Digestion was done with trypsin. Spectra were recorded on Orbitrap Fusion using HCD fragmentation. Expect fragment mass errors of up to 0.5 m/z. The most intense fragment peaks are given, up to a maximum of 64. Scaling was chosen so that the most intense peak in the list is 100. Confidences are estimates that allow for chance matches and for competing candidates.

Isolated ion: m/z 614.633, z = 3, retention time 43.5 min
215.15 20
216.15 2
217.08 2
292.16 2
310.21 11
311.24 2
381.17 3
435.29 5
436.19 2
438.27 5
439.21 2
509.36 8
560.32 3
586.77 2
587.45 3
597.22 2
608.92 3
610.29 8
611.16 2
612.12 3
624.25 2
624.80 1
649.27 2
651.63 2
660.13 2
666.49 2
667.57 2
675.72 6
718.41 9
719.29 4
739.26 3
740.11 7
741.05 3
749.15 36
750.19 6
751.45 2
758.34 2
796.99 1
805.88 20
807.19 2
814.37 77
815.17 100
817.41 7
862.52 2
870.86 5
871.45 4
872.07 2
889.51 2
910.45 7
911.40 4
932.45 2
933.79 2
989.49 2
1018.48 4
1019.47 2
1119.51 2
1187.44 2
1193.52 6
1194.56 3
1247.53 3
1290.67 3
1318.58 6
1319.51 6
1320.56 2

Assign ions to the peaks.
b2 = 215.15, y2 = 310.21, y3 = 381.17, y4 = 438.27, y4 M+1 = 439.21, y5 = 509.36, y6 = 610.29, y6 M+1 = 611.16, b5 = 649.27, a6 = 718.41, y7 = 739.26, y14^2 = 749.15, y15^2 = 814.37, b7 = 817.41, y16^2 = 870.86, y9 = 910.45, y9 M+1 = 911.40, b8 = 932.45, b9 = 989.49, y12 = 1193.52, y12 M+1 = 1194.56

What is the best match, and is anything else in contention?
TLMFRPADGNETAGAYK, high